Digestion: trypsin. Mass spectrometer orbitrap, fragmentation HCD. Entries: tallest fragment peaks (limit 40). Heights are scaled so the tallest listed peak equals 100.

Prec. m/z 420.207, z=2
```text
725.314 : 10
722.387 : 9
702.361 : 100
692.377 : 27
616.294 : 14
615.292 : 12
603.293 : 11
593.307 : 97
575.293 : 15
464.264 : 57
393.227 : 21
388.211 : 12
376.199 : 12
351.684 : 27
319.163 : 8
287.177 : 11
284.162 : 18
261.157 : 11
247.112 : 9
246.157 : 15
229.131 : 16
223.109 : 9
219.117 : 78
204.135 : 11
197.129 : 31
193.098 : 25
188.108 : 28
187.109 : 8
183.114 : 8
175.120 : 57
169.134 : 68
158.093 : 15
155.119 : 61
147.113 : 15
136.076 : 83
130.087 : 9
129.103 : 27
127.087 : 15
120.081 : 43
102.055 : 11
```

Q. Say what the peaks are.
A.
175.120	y1 +R
246.157	y2 +A
393.227	y3 +F
464.264	y4 +A
593.307	y5 +E
692.377	y6 +V
247.112	b2 +M(+15.99)V
158.093	y1-NH3
229.131	y2-NH3
376.199	y3-NH3
575.293	y5-H2O
183.114	b2-CH4SO
219.117	a2
388.211	prec-CH4SO++
102.055	imm E
120.081	imm F

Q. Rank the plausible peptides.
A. M(+15.99)VEAFAR
Confidence: very strong, 99%
Alternatives: none in contention

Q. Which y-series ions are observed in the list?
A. y1, y2, y3, y4, y5 and y6.

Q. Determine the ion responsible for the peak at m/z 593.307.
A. m/z 593.307 is y5: the last 5 residues (EAFAR), charge 1+.